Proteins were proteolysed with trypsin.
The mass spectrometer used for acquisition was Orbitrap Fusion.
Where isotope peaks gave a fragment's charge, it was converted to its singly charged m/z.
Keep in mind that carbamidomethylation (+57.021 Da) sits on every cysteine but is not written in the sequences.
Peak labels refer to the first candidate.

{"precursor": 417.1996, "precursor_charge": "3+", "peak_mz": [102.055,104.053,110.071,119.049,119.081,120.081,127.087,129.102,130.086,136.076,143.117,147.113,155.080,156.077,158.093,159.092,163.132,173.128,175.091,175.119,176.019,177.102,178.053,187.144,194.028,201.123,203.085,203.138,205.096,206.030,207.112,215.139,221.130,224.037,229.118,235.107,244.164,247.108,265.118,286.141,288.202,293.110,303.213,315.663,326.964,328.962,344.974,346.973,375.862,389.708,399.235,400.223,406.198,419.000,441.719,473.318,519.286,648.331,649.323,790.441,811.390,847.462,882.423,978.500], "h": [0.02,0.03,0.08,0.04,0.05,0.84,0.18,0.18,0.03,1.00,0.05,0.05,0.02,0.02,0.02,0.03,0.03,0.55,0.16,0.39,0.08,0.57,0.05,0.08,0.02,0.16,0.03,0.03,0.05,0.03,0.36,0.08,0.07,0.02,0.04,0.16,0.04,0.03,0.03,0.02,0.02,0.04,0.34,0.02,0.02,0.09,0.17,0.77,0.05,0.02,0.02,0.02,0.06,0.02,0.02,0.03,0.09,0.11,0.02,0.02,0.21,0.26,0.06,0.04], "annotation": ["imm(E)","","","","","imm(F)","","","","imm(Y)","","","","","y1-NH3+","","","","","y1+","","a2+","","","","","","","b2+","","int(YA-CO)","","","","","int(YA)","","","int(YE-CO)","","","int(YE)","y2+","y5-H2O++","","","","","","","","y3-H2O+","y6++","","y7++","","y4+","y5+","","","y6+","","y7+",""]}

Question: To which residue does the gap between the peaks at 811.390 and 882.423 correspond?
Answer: The interval measures 71.033 and matches alanine (A), residue mass 71.037.

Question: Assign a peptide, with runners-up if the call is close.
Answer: GFYAYETDKR
P(correct): 0.99
Other possibilities: nothing close

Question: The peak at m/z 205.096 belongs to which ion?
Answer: That's b2+ at m/z 205.096, in other words the first 2 residues (GF), charge 1+.

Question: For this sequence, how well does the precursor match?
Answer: Calculation gives m/z 417.1998, hence an error of -0.4 ppm.

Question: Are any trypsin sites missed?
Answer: 1 skipped, after K9.